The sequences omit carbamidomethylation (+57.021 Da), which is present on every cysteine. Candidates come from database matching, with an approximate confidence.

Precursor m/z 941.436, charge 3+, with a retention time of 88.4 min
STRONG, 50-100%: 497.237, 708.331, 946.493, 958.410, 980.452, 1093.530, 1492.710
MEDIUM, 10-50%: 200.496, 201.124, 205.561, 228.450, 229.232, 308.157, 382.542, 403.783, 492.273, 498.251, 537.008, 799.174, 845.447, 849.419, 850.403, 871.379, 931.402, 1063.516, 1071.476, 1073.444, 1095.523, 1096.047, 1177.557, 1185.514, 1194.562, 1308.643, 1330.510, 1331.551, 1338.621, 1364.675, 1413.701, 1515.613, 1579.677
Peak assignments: 980.452 -> b_10, 708.331 -> y_7, 1093.530 -> b_11, 1492.710 -> b_15, 958.410 -> y_9, 1515.613 -> y_14, 1073.444 -> y_10, 1194.562 -> b_12, 871.379 -> y_8, 1364.675 -> b_14, 1177.557 -> b_12-NH3, 849.419 -> b_9, 1338.621 -> b_26++, 1071.476 -> y_20-H2O++, 201.124 -> y_2-NH3
Matches:
1. KGYTVGGDAMITLGQEQDSYGGNFDAK	90%
Molecular formula: C121H184N32O44S; Calculated mass: 2821.2865 Da; Explained intensity: 47%; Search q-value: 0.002; From protein: Pentraxin family member (Mptx1, A0A0R4J077); Residues: 140-166

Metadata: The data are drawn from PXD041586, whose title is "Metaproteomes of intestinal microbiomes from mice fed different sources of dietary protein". Sample conditions: strain: C57BL/6J; material: feces; treatment: 20% casein protein diet. Peptides were generated by digestion with trypsin. Instrument: Q Exactive HF; fragmentation: HCD.